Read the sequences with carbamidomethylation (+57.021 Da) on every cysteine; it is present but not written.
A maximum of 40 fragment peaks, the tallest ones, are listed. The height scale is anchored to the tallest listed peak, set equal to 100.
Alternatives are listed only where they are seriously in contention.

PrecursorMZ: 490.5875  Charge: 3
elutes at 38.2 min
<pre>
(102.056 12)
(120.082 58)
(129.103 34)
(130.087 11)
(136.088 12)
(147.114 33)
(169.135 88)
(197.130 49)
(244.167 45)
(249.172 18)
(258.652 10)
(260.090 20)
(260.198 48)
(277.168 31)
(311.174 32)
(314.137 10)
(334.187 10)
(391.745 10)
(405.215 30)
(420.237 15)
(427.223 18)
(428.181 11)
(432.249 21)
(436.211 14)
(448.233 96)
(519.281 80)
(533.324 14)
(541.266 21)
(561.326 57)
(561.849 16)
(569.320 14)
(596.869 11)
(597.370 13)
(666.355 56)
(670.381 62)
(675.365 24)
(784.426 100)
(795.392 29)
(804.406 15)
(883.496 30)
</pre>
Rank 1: [Delta:H(2)C(2)]-HIGNLNEFSGDLK [75%]
Peak identities:
ion	m/z
y1	147.11
y2	260.20
y4	432.25
y5	519.28
y6	666.36
y7	795.39
b2	277.17
b3	334.19
b4	448.23
b6	675.37
b7	804.41
y1-H2O	129.10
y1-NH3	130.09
a1	136.09
a2	249.17
a4	420.24
int SGD	260.09
imm(E)	102.06
imm(F)	120.08

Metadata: The sample: run type: standard; material: synthetic tryptic peptide pool. Data were collected with HCD fragmentation on Orbitrap Fusion ETD. These are synthetic peptides, not a digest.